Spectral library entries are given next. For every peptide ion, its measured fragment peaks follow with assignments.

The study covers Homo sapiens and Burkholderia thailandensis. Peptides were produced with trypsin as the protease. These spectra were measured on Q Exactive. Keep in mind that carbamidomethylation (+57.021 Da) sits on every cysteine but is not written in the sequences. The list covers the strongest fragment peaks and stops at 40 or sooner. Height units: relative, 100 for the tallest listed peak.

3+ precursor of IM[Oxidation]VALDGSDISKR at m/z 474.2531
120.0810	20	?
129.1020	27	?
143.1180	17	?
157.1340	22	?
171.1130	26	?
175.1190	34	y1
180.1020	100	?
183.1490	15	?
219.1160	18	?
247.1110	16	?
249.1230	11	?
256.1440	10	?
261.1270	29	b2
272.1710	15	?
284.1400	14	?
318.1490	13	internal M[Oxidation]VA
380.7090	11	?
381.7090	17	y7++
390.2460	27	y3
408.1840	13	?
417.1890	50	?
439.2220	19	y8++
449.1920	15	?
453.2560	11	?
495.7640	23	y9++
503.3310	22	y4
531.2820	32	y10++
550.2410	40	?
579.3250	14	?
580.8170	22	y11++
618.3570	17	y5
650.3620	18	?
654.8360	13	?
671.3880	13	?
706.3920	13	?
736.3190	39	?
762.4110	35	y7
877.4380	41	y8
990.5210	21	y9
1061.5610	15	y10
Certainty: 0.99

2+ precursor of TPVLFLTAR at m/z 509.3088
120.0810	7	Imm-F
129.1020	10	?
130.0650	16	?
130.0860	8	?
140.0710	7	?
147.1130	18	?
169.1340	34	internal PV-CO
171.1130	32	a2
175.1190	13	y1
185.0930	8	?
185.1650	14	internal VL-CO
197.1290	29	internal PV
199.1080	32	b2
213.1600	8	internal VL
260.1970	7	?
280.1660	9	b3-H2O
298.1760	34	b3
310.2120	12	internal PVL
313.8860	7	?
347.2040	12	y3
357.9120	6	?
391.8990	10	?
411.2600	9	b4
458.7860	17	y8++
460.2870	28	y4
490.8070	6	?
499.8110	41	?
502.3240	6	?
503.3270	10	?
601.3910	8	?
602.3940	13	?
603.3990	14	?
607.3560	86	y5
625.3370	9	?
716.4820	7	?
720.4400	100	y6
739.4260	8	?
786.5140	8	?
787.5180	11	?
819.5090	50	y7
Certainty: 0.99

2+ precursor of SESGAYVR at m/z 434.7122
101.0710	7	?
102.0550	6	Imm-E
110.0720	8	?
126.0550	13	?
129.1020	100	?
136.0760	11	Imm-Y
145.0610	6	?
147.1130	9	?
154.0500	22	?
171.0770	19	?
173.1290	23	?
175.1190	34	y1
189.0870	58	a2
200.1400	28	?
201.1240	14	?
216.0990	8	internal SGA
217.0820	37	b2
222.1240	7	?
226.1550	14	?
240.1340	7	?
244.1660	62	?
285.1560	7	?
312.1760	7	?
313.0240	9	?
328.1980	21	?
334.1850	9	?
377.7020	24	?
399.2490	7	?
437.2510	13	y3
508.2880	8	y4
539.3080	13	?
541.3360	45	?
565.3100	22	y5
610.3390	6	?
634.3210	6	?
651.3870	12	?
652.3430	100	y6
667.3640	46	?
669.3900	15	?
754.3960	79	?
Certainty: 0.99

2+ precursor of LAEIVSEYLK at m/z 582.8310
102.0550	10	Imm-E
110.0720	5	?
120.0810	11	?
129.1030	10	y1-H2O
130.0870	7	y1-NH3
136.0760	6	Imm-Y
147.1130	13	y1
157.1340	79	a2
173.0920	5	internal AE-CO
185.1290	100	b2
197.1290	9	?
201.0870	14	internal AE
215.1390	17	internal EI-CO
217.0810	6	internal SE
219.1160	10	?
233.1650	5	?
235.1070	10	?
243.1340	8	internal EI
260.1970	11	y2
286.1760	5	a3
314.1710	59	b3
324.1910	4	?
380.1460	14	internal SEY
399.2620	6	a4
413.2400	5	internal AEIV
423.2600	19	y3
427.2560	7	b4
479.2140	5	internal VSEY
493.2300	7	internal SEYL
552.3040	8	y4
639.3350	58	y5
656.3760	5	?
721.3370	5	?
738.4040	74	y6
771.4380	14	?
851.4890	41	y7
917.5340	8	?
962.5260	7	y8-H2O
980.5310	55	y8
1051.5680	29	y9
Certainty: 0.99

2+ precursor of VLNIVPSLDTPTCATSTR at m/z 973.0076
175.1190	3	y1
185.1650	8	a2
199.1450	3	?
200.1390	13	internal LN-CO
213.1600	13	b2
228.1340	20	internal LN
312.2280	5	?
326.1700	4	?
327.2030	72	b3
341.2180	11	internal LNI
381.2490	4	?
395.2650	6	?
409.2450	3	?
412.2920	26	a4
426.2710	21	?
440.2870	52	b4
494.3340	8	?
511.3610	7	a5
522.3280	8	b5-NH3
539.3560	15	b5
690.3580	3	?
703.8340	11	y13++
753.3640	4	y14++
777.3950	7	?
878.8440	4	?
890.4720	5	?
893.4160	11	y8
894.8690	4	?
900.8680	4	?
901.3570	4	?
916.8840	8	?
994.4620	16	y9
1003.5520	3	?
1109.4880	8	y10
1294.6379	4	?
1309.5959	3	y12
1310.6050	3	y12 isotope
1389.6260	3	y13-NH3
1406.6610	100	y13
1505.7321	10	y14
Certainty: 0.99

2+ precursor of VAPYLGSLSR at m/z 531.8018
110.0720	6	?
120.0810	3	?
136.0760	11	Imm-Y
141.1020	3	internal AP-CO
143.1180	20	a2
169.0980	2	internal AP
169.1340	2	?
171.1130	17	b2
175.1190	8	y1
201.1230	9	internal SL
207.1140	3	?
229.1180	2	?
233.1290	76	internal PY-CO
245.1260	3	y2-NH3
249.1610	2	?
261.1230	59	internal PY
262.1520	2	y2
268.1660	3	b3
286.1400	2	?
374.2080	13	internal PYL
431.2290	3	b4
437.7440	2	y8-H2O++
441.7200	3	?
445.2430	2	y4-NH3
446.7480	88	y8++
462.2680	8	y4
482.2690	4	y9++
519.2890	74	y5
523.2940	3	?
555.2860	2	?
615.3480	2	y6-NH3
632.3720	100	y6
658.3560	4	?
777.4020	2	?
795.4360	49	y7
802.4680	3	?
820.4420	2	?
828.4590	3	?
892.4900	42	y8
963.5180	3	y9
Certainty: 0.99